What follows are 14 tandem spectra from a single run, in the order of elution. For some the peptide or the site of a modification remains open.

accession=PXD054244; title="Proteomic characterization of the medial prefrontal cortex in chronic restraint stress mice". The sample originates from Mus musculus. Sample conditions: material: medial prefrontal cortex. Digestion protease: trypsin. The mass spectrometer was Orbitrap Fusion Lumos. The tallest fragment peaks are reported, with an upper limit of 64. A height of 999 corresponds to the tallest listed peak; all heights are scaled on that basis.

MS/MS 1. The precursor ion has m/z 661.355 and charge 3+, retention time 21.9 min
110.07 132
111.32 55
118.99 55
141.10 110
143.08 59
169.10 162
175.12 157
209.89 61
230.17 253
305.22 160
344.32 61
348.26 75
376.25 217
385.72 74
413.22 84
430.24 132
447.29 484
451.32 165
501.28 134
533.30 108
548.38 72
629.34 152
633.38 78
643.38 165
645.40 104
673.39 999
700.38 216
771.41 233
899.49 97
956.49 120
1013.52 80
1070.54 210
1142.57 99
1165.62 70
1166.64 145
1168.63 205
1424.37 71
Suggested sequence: [+304.2071]-AAPEPAAGGGGAAAQAPSAR 99%
Monoisotopic mass: 1981.0302 Da
Intensity explained: 66%
Backbone bonds with an ion: 12 of 19
Organism: Mus musculus
Peak annotations:
- 141.10: AP-CO internal
- 143.08: AA internal
- 169.10: AP internal
- 175.12: y1
- 305.22: whole tag
- 348.26: a1
- 376.25: b1
- 413.22: y4-NH3
- 430.24: y4
- 447.29: b2
- 501.28: y5
- 629.34: y6
- 645.40: a4
- 673.39: b4
- 700.38: y7
- 771.41: y8
- 956.49: y11
- 1013.52: y12
- 1070.54: y13

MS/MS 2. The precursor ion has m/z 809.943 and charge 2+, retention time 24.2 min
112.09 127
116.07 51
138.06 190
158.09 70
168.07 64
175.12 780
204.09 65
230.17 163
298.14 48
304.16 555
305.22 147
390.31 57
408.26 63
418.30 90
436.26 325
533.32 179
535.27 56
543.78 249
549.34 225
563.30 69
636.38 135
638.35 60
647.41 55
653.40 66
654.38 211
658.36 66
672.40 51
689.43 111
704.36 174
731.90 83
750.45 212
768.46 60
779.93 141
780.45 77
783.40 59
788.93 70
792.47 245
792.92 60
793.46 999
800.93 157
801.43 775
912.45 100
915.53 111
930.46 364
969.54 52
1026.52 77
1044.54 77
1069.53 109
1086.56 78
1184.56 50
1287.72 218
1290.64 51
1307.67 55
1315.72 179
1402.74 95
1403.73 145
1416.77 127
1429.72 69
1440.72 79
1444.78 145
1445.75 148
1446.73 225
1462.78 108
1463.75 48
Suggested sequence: [+304.2071]-IDRPEAISEER 99%
Monoisotopic mass: 1617.8647 Da
Intensity explained: 50%
Backbone bonds with an ion: 6 of 10
Organism: Mus musculus
Peak annotations:
- 112.09: immonium R-NH3
- 158.09: y1-NH3
- 175.12: y1
- 298.14: PEA internal
- 304.16: y2
- 305.22: whole tag
- 390.31: a1
- 418.30: b1
- 533.32: b2
- 535.27: y9-NH3^2+
- 543.78: y9^2+
- 658.36: b9^2+
- 672.40: b3-NH3
- 689.43: b3
- 704.36: y6
- 768.46: b4-H2O
- 800.93: p-H2O^2+
- 801.43: p-NH3^2+
- 912.45: y8-H2O
- 915.53: b5
- 930.46: y8
- 969.54: b6-NH3
- 1069.53: y9-NH3
- 1086.56: y9
- 1184.56: y10-NH3
- 1315.72: b9
- 1416.77: a10
- 1444.78: b10

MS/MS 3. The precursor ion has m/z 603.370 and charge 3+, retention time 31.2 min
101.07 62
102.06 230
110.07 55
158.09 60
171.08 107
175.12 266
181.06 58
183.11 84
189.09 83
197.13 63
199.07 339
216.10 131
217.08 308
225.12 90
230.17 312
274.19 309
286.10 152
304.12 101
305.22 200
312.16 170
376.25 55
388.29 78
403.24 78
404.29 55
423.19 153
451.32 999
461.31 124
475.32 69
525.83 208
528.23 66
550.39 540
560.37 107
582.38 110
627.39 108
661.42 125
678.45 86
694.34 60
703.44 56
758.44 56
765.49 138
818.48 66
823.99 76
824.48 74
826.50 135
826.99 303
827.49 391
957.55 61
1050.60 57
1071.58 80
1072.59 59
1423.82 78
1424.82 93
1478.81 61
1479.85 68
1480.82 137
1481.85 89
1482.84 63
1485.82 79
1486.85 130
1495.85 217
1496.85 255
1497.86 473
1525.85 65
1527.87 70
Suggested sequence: [+304.2071]-K[+304.2071]NAQLLEEVR 90%
Monoisotopic mass: 1807.0813 Da
Intensity explained: 18%
Backbone bonds with an ion: 7 of 9
Organism: Mus musculus
Peak annotations:
- 101.07: immonium Q
- 102.06: immonium E
- 158.09: y1-NH3
- 175.12: y1
- 274.19: y2
- 305.22: whole tag
- 403.24: y3
- 525.83: b4^2+
- 582.38: b5^2+
- 703.44: b7^2+
- 758.44: y6
- 957.55: y8
- 1071.58: y9

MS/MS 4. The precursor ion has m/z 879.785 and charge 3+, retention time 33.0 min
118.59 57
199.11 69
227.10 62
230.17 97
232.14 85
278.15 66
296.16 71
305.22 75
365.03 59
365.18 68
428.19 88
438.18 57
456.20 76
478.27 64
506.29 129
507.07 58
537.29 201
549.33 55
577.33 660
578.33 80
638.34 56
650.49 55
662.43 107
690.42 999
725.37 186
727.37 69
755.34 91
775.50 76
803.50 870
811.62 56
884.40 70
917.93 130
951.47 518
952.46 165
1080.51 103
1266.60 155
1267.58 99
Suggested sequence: [+304.2071]-NSAILPPTC[+57.0215]LGEEPESTPAHGR 90%
Monoisotopic mass: 2636.3189 Da
Intensity explained: 78%
Backbone bonds with an ion: 11 of 21
Organism: Mus musculus
Peak annotations:
- 199.11: PT internal
- 227.10: EP internal
- 232.14: y2
- 278.15: PPT-H2O internal
- 296.16: PPT internal
- 305.22: whole tag
- 456.20: PPTC[+57.0215] internal
- 506.29: b2
- 537.29: y5
- 549.33: a3
- 577.33: b3
- 638.34: y6
- 690.42: b4
- 725.37: y7
- 775.50: a5
- 803.50: b5
- 917.93: y17^2+
- 951.47: y9
- 1080.51: y10
- 1266.60: y12

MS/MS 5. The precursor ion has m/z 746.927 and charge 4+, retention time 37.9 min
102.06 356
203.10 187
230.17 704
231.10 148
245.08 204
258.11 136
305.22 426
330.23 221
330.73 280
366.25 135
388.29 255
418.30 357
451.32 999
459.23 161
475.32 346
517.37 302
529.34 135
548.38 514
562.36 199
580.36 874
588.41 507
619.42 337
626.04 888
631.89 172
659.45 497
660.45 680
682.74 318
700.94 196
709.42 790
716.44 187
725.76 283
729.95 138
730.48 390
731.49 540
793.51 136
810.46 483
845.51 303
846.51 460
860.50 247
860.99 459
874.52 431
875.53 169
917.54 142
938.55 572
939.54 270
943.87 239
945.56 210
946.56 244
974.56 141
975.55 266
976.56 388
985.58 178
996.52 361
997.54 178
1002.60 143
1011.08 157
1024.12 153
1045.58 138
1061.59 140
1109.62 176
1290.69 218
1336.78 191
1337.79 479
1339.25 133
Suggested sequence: [+304.2071]-QRPEGIK[+304.2071]PVFDLGETEEK[+304.2071] 90%
Monoisotopic mass: 2983.6800 Da
Intensity explained: 35%
Backbone bonds with an ion: 8 of 17
Organism: Mus musculus
Peak annotations:
- 102.06: immonium E
- 305.22: whole tag
- 451.32: y1
- 459.23: PVFD internal
- 562.36: y2-H2O
- 580.36: y2
- 626.04: b11^3+
- 682.74: b13^3+
- 700.94: b7-NH3^2+
- 709.42: y3
- 725.76: b14^3+
- 810.46: y4
- 938.55: b11^2+
- 985.58: b6
- 996.52: y6
- 1109.62: y7

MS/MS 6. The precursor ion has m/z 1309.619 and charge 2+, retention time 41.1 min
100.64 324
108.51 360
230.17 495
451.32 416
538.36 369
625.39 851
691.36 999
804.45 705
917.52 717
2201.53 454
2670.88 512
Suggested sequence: [+304.2071]-ADAELDDPESEDM[+15.9949]ERGSK[+304.2071] 60%
Peak annotations:
- 451.32: y1
- 538.36: y2
- 691.36: b4
- 804.45: b5

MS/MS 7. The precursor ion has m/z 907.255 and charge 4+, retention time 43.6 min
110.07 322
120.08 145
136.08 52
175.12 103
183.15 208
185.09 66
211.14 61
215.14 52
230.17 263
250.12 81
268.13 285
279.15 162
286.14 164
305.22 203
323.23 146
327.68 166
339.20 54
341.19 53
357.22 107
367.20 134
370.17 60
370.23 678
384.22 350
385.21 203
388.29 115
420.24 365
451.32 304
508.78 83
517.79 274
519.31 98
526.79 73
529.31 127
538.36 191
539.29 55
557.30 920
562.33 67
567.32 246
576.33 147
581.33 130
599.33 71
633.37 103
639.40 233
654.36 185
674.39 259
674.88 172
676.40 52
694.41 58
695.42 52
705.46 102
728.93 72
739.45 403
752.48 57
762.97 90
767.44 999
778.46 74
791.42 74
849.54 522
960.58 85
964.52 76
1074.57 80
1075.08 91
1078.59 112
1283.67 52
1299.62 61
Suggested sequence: [+304.2071]-DHPIPSTVITISEEYDDK[+304.2071]QPLTSK[+304.2071] 99%
Monoisotopic mass: 3624.9708 Da
Intensity explained: 71%
Backbone bonds with an ion: 13 of 23
Organism: Mus musculus
Peak annotations:
- 110.07: immonium H
- 136.08: immonium Y
- 183.15: PI-CO internal
- 185.09: PS internal
- 211.14: PI internal
- 215.14: IT internal
- 268.13: PST-H2O internal
- 279.15: b2^2+
- 286.14: PST internal
- 305.22: whole tag
- 327.68: b3^2+
- 339.20: QPL internal
- 384.22: b4^2+
- 385.21: PSTV internal
- 420.24: b1
- 451.32: y1
- 517.79: b7-H2O^2+
- 526.79: b7^2+
- 529.31: a2
- 538.36: y2
- 539.29: b2-H2O
- 557.30: b2
- 567.32: b8-H2O^2+
- 576.33: b8^2+
- 639.40: y3
- 654.36: b3
- 674.39: b10-H2O^2+
- 676.40: DK[+304.2071]Q internal
- 705.46: y7^2+
- 739.45: a4
- 762.97: y8^2+
- 767.44: b4
- 791.42: DDK[+304.2071]Q internal
- 849.54: y5
- 960.58: y6-NH3
- 1074.57: y13^2+

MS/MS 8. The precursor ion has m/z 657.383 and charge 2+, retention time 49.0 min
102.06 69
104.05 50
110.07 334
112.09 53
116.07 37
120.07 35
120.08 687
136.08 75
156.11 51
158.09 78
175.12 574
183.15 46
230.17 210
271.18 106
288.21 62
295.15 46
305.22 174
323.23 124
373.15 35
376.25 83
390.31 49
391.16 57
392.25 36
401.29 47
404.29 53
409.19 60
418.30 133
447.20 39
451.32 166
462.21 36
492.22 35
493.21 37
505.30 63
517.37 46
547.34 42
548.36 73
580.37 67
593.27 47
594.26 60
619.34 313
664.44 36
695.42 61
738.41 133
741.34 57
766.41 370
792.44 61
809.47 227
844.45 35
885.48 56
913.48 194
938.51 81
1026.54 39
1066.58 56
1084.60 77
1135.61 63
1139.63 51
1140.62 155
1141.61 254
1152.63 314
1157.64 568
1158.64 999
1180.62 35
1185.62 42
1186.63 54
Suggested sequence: [+304.2071]-AENFFILR 99%
Monoisotopic mass: 1312.7464 Da
Intensity explained: 44%
Backbone bonds with an ion: 7 of 7
Organism: Mus musculus
Peak annotations:
- 102.06: immonium E
- 112.09: immonium R-NH3
- 120.08: immonium F
- 158.09: y1-NH3
- 175.12: y1
- 271.18: y2-NH3
- 288.21: y2
- 305.22: whole tag
- 373.15: ENF-H2O internal
- 376.25: b1
- 391.16: ENF internal
- 401.29: y3
- 409.19: NFF internal
- 505.30: b2
- 548.36: y4
- 619.34: b3
- 695.42: y5
- 738.41: a4
- 766.41: b4
- 792.44: y6-NH3
- 809.47: y6
- 885.48: a5
- 913.48: b5
- 938.51: y7

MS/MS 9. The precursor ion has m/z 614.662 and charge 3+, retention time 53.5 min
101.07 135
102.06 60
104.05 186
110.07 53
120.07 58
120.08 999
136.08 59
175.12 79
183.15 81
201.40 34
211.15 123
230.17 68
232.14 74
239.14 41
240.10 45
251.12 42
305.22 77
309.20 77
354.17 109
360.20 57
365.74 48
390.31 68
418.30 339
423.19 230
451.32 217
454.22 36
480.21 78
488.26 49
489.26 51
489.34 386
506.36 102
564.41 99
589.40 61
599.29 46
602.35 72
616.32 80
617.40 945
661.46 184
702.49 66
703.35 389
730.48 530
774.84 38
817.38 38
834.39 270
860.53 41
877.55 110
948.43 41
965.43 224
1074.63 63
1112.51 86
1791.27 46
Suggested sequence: [+304.2071]-LAQLFMMSQQQGR 99%
Monoisotopic mass: 1840.9612 Da
Intensity explained: 70%
Backbone bonds with an ion: 12 of 12
Peak annotations:
- 101.07: immonium Q
- 104.05: immonium M
- 120.08: immonium F
- 175.12: y1
- 232.14: y2
- 305.22: whole tag
- 360.20: y3
- 390.31: a1
- 418.30: b1
- 488.26: y4
- 489.34: b2
- 589.40: a3
- 599.29: y5-NH3
- 616.32: y5
- 617.40: b3
- 703.35: y6
- 730.48: b4
- 834.39: y7
- 860.53: b5-NH3
- 877.55: b5
- 965.43: y8
- 1112.51: y9

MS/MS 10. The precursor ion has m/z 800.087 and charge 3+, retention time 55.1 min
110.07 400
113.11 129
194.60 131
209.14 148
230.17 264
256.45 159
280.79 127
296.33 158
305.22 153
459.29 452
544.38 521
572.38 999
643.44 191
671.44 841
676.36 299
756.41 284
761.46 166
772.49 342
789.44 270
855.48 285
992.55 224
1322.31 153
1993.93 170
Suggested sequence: [+304.2071]-QENLPDEIYHVYSFALR 90%
Monoisotopic mass: 2397.2290 Da
Intensity explained: 28%
Backbone bonds with an ion: 5 of 16
Organism: Mus musculus
Peak annotations:
- 110.07: immonium H
- 305.22: whole tag
- 676.36: b3
- 756.41: y6
- 789.44: b4
- 855.48: y7
- 992.55: y8

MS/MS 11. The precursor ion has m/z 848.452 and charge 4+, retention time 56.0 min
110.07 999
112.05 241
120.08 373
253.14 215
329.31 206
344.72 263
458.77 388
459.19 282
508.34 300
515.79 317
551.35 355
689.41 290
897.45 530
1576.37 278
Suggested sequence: [+304.2071]-FVHLDNLPEDGLQC[+57.0215]VLC[+57.0215]VGHQFGK[+304.2071] 60%
Peak annotations:
- 110.07: immonium H
- 120.08: immonium F
- 344.72: b3^2+
- 458.77: b5^2+
- 508.34: y2
- 515.79: b6^2+
- 551.35: b2

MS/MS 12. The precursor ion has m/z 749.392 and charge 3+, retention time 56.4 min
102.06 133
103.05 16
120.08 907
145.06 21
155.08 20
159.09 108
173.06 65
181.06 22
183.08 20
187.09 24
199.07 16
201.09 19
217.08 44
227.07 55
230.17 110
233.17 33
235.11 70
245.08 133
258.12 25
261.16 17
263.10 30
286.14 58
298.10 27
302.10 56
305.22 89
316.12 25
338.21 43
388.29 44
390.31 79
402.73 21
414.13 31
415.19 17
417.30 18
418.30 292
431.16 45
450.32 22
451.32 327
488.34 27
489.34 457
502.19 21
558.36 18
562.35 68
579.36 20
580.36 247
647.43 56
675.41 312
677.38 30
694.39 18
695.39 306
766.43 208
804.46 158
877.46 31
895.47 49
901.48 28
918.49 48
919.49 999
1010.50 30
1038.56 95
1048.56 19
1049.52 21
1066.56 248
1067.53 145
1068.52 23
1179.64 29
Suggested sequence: [+304.2071]-IAWEDFLGDEADEK[+304.2071] 99%
Monoisotopic mass: 2245.1400 Da
Intensity explained: 89%
Backbone bonds with an ion: 13 of 13
Organism: Mus musculus
Peak annotations:
- 102.06: immonium E
- 120.08: immonium F
- 145.06: GD-CO internal
- 159.09: immonium W
- 173.06: GD internal
- 183.08: EA-H2O internal
- 201.09: EA internal
- 217.08: ED-CO internal
- 227.07: ED-H2O internal
- 233.17: FL-CO internal
- 235.11: DF-CO internal
- 245.08: ED internal
- 258.12: AW internal
- 261.16: FL internal
- 263.10: DF internal
- 286.14: LGD internal
- 298.10: DEA-H2O internal
- 302.10: GDE internal
- 305.22: whole tag
- 316.12: DEA internal
- 390.31: a1
- 415.19: LGDE internal
- 418.30: b1
- 431.16: WED internal
- 451.32: y1
- 489.34: b2
- 502.19: AWED internal
- 562.35: y2-H2O
- 580.36: y2
- 647.43: a3
- 675.41: b3
- 677.38: y3-H2O
- 695.39: y3
- 766.43: y4
- 804.46: b4
- 877.46: y5-H2O
- 895.47: y5
- 901.48: b5-H2O
- 919.49: b5
- 1010.50: y6
- 1038.56: a6
- 1066.56: b6
- 1179.64: b7

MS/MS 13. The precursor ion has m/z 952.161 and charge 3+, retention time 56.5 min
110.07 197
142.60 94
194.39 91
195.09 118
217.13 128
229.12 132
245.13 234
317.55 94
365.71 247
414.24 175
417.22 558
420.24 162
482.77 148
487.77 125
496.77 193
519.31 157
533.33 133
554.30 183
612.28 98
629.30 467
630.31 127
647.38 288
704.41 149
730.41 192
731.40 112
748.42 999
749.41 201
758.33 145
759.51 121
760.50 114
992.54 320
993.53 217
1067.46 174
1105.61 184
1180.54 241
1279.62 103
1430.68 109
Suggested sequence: [+304.2071]-DVQTPFLVELEVLDGHEPDGGQR 99%
Monoisotopic mass: 2853.4469 Da
Intensity explained: 67%
Backbone bonds with an ion: 12 of 22
Organism: Mus musculus
Peak annotations:
- 110.07: immonium H
- 195.09: GH internal
- 217.13: PF-CO internal
- 229.12: VE internal
- 245.13: PF internal
- 417.22: y4
- 420.24: b1
- 519.31: b2
- 612.28: y6-NH3
- 629.30: y6
- 647.38: b3
- 730.41: b4-H2O
- 731.40: b4-NH3
- 748.42: b4
- 758.33: y7
- 992.54: b6
- 1067.46: y10
- 1105.61: b7
- 1180.54: y11
- 1279.62: y12

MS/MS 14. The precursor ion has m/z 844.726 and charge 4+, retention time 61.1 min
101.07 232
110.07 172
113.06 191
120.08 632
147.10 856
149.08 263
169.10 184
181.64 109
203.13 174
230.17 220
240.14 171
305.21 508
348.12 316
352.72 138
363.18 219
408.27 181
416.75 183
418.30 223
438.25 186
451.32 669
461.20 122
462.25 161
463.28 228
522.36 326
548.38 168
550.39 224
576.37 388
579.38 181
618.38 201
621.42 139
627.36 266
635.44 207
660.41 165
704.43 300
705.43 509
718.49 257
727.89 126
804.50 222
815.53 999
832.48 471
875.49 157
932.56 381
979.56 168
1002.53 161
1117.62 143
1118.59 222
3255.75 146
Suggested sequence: [+304.2071]-GTLQQFVDNFFQSVLAPGHAVPPAVK[+304.2071] 90%
Monoisotopic mass: 3374.8636 Da
Intensity explained: 49%
Backbone bonds with an ion: 10 of 25
Peak annotations:
- 101.07: immonium Q
- 110.07: immonium H
- 120.08: immonium F
- 305.21: whole tag
- 363.18: APGH internal
- 408.27: y5^2+
- 451.32: y1
- 462.25: PGHAV internal
- 463.28: b2
- 548.38: a3
- 550.39: y2
- 576.37: b3
- 621.42: y3
- 704.43: b4
- 718.49: y4
- 804.50: a5
- 815.53: y5
- 832.48: b5
- 979.56: b6